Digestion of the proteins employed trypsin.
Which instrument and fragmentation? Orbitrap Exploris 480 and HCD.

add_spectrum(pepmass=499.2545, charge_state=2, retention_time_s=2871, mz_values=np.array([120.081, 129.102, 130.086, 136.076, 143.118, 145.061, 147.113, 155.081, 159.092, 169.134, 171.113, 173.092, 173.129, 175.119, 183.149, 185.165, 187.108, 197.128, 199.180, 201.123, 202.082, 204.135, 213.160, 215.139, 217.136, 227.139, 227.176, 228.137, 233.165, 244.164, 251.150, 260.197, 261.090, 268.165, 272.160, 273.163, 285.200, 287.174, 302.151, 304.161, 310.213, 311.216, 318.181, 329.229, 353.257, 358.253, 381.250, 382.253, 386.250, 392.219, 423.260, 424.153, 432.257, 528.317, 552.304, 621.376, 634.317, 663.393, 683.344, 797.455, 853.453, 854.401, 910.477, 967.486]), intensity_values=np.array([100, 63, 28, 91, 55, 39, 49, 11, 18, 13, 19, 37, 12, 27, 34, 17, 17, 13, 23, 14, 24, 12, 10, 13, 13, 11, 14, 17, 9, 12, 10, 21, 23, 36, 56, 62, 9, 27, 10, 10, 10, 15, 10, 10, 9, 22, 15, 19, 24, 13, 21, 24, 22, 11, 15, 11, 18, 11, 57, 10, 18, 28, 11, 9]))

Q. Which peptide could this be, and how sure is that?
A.
#1 SGGIMEYLK	confident, 99%

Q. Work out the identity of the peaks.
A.
y1-H2O	129.102
y1-NH3	130.086
immonium Y	136.076
b2	145.061
y1	147.113
b3	202.082
y2	260.197
int. GIM	302.151
y3	423.260
int. MEY	424.153
y4	552.304
y5	683.344
y7	853.453
y8	910.477

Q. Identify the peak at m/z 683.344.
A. Ion y5 is the peak at m/z 683.344: the last 5 residues (MEYLK), charge 1+.

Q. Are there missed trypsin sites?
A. No site was missed.

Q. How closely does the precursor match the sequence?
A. The computed m/z is 499.2548; the error is therefore -0.6 ppm.